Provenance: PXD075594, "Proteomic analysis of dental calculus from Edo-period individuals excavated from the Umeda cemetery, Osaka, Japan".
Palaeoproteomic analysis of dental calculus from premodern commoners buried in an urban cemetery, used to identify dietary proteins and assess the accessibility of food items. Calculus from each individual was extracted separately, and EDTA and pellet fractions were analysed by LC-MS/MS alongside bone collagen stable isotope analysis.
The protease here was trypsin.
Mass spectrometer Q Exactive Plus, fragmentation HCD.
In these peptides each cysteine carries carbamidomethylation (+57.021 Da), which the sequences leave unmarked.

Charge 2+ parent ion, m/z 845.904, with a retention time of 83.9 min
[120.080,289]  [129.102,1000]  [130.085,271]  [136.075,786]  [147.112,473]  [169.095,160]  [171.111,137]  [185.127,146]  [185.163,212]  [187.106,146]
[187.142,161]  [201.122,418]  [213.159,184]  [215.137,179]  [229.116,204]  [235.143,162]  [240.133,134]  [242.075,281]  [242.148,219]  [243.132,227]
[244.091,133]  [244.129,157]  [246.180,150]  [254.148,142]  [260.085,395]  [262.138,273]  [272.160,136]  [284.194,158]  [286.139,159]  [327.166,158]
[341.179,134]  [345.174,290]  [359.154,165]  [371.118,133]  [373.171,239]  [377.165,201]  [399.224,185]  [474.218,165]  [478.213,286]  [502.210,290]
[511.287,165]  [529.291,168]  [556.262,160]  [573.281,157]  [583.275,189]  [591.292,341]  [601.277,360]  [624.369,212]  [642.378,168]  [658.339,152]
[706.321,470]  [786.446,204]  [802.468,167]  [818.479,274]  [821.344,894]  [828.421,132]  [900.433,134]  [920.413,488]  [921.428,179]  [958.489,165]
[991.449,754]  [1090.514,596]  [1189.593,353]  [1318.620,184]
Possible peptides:
1. GSDIEVVAVN(deam)DLTDN(deam)K, probability 0.99
Monoisotopic mass: 1689.7945 Da | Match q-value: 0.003 | Observed mass: 1689.793 Da | Stretches of unproven order: G1-D3
Peak identities: 129.10 [y_1-H2O], 130.09 [y_1-NH3], 147.11 [y_1], 171.11 [internal VA], 187.14 [internal LT-CO], 201.12 [internal DI-CO], 215.14 [internal LT], 229.12 [internal DI], 242.08 [b_3-H2O], 243.13 [internal IE], 244.13 [y_2-H2O], 260.09 [b_3], 262.14 [y_2], 286.14 [internal AVN(deam)], 345.17 [a_4], 359.15 [y_3-H2O], 373.17 [b_4], 377.17 [y_3], 399.22 [internal EVVA], 474.22 [a_5], 478.21 [y_4], 502.21 [b_5], 573.28 [y_5-H2O], 583.28 [b_6-H2O], 591.29 [y_5], 601.28 [b_6], 706.32 [y_6], 821.34 [y_7], 920.41 [y_8], 991.45 [y_9], 1090.51 [y_10], 1189.59 [y_11], 1318.62 [y_12]